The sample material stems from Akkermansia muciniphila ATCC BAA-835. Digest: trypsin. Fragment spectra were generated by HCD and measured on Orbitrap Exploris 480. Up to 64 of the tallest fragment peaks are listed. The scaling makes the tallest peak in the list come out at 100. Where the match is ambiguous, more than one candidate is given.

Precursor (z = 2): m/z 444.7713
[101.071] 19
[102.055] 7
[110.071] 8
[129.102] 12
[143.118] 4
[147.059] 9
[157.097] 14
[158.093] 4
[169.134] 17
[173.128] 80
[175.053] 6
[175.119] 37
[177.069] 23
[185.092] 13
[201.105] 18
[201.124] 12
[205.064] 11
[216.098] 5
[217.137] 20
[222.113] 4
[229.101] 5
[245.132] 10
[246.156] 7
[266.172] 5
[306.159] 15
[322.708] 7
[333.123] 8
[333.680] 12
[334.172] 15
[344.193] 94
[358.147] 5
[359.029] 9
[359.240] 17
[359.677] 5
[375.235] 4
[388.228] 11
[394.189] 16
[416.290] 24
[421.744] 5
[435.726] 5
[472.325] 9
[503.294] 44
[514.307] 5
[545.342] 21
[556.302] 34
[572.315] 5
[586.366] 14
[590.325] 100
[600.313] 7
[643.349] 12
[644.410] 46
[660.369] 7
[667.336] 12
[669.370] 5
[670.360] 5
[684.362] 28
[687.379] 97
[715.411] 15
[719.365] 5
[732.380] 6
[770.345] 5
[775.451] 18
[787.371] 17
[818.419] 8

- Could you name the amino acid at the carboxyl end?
  R (arginine).

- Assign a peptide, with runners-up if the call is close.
  LMVEKLR
Estimated confidence: confident, 98%

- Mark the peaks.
  102.055 (imm E) | 158.093 (y(1)-NH3) | 175.119 (y(1)) | 217.137 (a(2)) | 245.132 (b(2)) | 322.708 (y(5)²⁺) | 388.228 (y(6)²⁺) | 545.342 (y(4)) | 644.410 (y(5)) | 775.451 (y(6))
Another precursor seems to contribute: ACENIIAR (2+, m/z 445.23): 175.053 (b(2)) | 246.156 (y(2)) | 359.240 (y(3)) | 472.325 (y(4)) | 586.366 (y(5)) | 715.411 (y(6)) | 818.419 (y(7))